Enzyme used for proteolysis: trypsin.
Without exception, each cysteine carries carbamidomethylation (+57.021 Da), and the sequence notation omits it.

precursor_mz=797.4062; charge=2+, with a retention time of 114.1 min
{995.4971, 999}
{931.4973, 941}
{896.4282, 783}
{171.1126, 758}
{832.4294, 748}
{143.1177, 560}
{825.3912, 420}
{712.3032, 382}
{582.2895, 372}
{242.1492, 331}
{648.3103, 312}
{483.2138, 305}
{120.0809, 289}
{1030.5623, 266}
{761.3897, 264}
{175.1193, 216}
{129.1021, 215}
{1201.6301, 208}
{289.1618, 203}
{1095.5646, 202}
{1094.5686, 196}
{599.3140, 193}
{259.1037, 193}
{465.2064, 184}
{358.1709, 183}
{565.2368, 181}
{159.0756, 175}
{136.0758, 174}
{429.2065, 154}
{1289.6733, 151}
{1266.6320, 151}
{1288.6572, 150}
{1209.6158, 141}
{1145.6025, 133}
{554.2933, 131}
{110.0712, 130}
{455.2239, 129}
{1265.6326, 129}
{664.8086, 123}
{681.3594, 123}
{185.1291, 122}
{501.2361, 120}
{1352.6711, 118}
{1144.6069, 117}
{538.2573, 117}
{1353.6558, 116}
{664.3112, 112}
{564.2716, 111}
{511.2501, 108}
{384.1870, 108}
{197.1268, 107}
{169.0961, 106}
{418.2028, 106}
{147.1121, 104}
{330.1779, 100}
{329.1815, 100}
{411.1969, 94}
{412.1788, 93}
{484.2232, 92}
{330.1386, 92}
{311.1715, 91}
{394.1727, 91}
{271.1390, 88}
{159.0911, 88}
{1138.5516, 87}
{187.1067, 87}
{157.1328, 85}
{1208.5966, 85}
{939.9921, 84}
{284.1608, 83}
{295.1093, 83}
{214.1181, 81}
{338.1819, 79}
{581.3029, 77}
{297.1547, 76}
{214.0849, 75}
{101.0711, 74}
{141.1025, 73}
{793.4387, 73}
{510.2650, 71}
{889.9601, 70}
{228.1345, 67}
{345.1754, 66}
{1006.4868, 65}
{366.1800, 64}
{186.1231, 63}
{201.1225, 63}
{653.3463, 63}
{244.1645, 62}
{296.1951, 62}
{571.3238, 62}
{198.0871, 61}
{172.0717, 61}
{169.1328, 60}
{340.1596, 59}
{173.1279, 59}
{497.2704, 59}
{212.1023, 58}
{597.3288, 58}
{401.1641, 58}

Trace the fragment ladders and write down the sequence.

Precursor m/z = 797.4062, charge = 2+, neutral mass = 1592.798 Da.

y series, C-terminal end first, starting from the mass of water plus a proton (19.018):
y1 175.1193: +156.1015 = R
y2 289.1618: +114.0425 = N
y3 418.2028: +129.0410 = E
y4 565.2368: +147.0340 = M(+15.99)
y5 712.3032: +147.0664 = F
y6 825.3912: +113.0880 = L/I
y7 896.4282: +71.0370 = A
y8 995.4971: +99.0689 = V
y9 1094.5686: +99.0715 = V
y10 1208.5966: +114.0280 = N
y11 1265.6326: +57.0360 = G
y12 1352.6711: +87.0385 = S
Gap between the last y ion and the whole peptide (MH+): 241.13 = possibly L/I + Q (order not shown)

b ladder from the N-terminus, baseline proton = 1.007:
b2 171.1126: +170.1053 = possibly A + V, or G + L/I (order not shown)
b3 242.1492: +71.0366 = A
b4 329.1815: +87.0323 = S
b(n) 599.3140: +270.1325 = possibly N + R (order not shown)

These steps get as far as {170.1053}ASGNVVALFM[Oxidation]ENR, leaving the gaps open. Mass does not tell L from I, so L stands for either.

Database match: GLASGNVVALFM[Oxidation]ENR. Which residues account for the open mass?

Gap 170.1053 -> GL (170.106)
The whole peptide comes to 1592.798 Da, against 1592.798 measured.

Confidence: 99%
Assigned peaks: 995.4971 y8 | 931.4973 y8-CH4SO | 896.4282 y7 | 171.1126 b2 | 832.4294 y7-CH4SO | 143.1177 a2 | 825.3912 y6 | 712.3032 y5 | 582.2895 b7-NH3 | 242.1492 b3 | 648.3103 y5-CH4SO | 483.2138 b6-NH3 | 120.0809 imm(F) | 1030.5623 y9-CH4SO | 761.3897 y6-CH4SO | 175.1193 y1 | 1201.6301 y11-CH4SO | 289.1618 y2 | 1095.5646 y9 13C | 1094.5686 y9 | 599.3140 b7 | 259.1037 SGN internal | 358.1709 SGNV internal | 565.2368 y4 | 159.0756 AS internal | 1266.6320 y11 13C | 1288.6572 y12-CH4SO | 1145.6025 y10-CH4SO 13C | 1265.6326 y11 | 681.3594 b8-NH3 | 185.1291 LA internal | 1352.6711 y12 | 1144.6069 y10-CH4SO | 418.2028 y3 | 329.1815 b4 | 330.1386 ASGN internal | 311.1715 b4-H2O | 271.1390 GNV internal | 157.1328 LA-CO internal | 1208.5966 y10 | 295.1093 FM[Oxidation] internal | 214.1181 NV internal | 581.3029 b7-H2O | 186.1231 NV-CO internal | 172.0717 GN internal